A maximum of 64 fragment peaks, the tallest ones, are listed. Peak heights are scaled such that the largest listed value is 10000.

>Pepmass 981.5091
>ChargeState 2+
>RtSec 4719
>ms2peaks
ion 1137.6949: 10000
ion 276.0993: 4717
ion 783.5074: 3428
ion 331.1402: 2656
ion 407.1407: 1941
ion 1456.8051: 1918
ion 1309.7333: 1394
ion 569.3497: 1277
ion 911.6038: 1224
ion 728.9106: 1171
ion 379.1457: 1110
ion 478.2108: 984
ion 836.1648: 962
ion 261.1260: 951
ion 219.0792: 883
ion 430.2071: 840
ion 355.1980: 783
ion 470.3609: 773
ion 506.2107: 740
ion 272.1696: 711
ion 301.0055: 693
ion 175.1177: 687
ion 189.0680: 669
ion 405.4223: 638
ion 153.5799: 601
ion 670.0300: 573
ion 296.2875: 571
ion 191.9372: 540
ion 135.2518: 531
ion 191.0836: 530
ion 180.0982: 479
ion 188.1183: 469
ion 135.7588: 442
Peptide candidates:
  SMGMVFGDPEKPLLVSVR (very high)
Modifications: none
Elemental formula: C87H144N22O25S2
Bond coverage: 9 of 17
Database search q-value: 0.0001
Source protein: Pyruvate, phosphate dikinase (ppdK, A0A0K2GF53)
Neutral mass: 1961.004 Da
Order taken from the database: S1-M2, G7-D8, P9-E10, P12-V17
Interpreted peaks:
m/z 175.12: y1
m/z 189.07: int MG
m/z 191.08: a2
m/z 219.08: b2
m/z 276.10: b3
m/z 355.20: int PEK
m/z 379.15: a4
m/z 407.14: b4
m/z 478.21: a5
m/z 506.21: b5
m/z 569.35: y10 2+
m/z 728.91: y13 2+
m/z 783.51: y7
m/z 911.60: y8
m/z 1137.69: y10
m/z 1309.73: y12
m/z 1456.81: y13

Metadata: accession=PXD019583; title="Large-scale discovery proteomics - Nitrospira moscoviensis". The sample under study is from Nitrospira moscoviensis. Sample details: run type: fraction series; strain: M-1; genome: NZ_CP011801.1; material: cells; medium: NOB mineral salts medium with nitrite; setting: membrane bioreactor, steady state; extract: soluble protein fraction, high pH reversed-phase fractionated; fraction: high pH fraction 7. For digestion, trypsin was used. Instrument used: Q Exactive.